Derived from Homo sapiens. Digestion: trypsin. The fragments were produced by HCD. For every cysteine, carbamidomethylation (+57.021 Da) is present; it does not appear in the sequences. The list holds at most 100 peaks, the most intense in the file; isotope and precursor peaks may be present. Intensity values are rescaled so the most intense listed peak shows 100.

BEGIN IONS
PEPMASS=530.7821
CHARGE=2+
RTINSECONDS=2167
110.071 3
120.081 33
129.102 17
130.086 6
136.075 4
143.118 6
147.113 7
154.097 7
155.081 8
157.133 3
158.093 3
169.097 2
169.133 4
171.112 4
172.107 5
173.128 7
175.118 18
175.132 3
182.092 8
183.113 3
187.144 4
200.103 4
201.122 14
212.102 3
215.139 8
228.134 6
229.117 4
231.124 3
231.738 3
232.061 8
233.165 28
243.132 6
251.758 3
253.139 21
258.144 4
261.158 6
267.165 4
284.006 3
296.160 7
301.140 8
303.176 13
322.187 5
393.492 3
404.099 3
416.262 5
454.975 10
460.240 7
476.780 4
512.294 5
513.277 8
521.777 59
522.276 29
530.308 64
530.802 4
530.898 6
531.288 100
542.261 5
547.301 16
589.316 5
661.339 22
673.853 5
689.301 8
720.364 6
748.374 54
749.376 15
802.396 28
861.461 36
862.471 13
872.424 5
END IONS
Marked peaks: 158.093 -> y1-NH3+, 172.107 -> a2+, 173.128 -> internal LS-CO, 175.118 -> y1+, 182.092 -> b2-H2O+, 183.113 -> internal LS-H2O, 200.103 -> b2+, 201.122 -> internal LS, 296.160 -> b3-NH3+, 303.176 -> y2+, 416.262 -> y3+, 521.777 -> precursor-H2O++, 522.276 -> precursor-H2O++ isotope, 547.301 -> y4+, 661.339 -> y5+, 748.374 -> y6+, 749.376 -> y6+ isotope, 861.461 -> y7+, 862.471 -> y7+ isotope
Top candidate: QALSNMLQR (0.99)
PTMs: none
Molecular formula: C43H77N15O14S
Calculated mass: 1059.5495 Da
From protein: Mediator of RNA polymerase II transcription subunit 12-like protein (MED12L, Q86YW9)
Position in protein: 1852-1860
Precursor neutral mass: 1059.550 Da
Residues whose order the peaks leave open: Q1-A2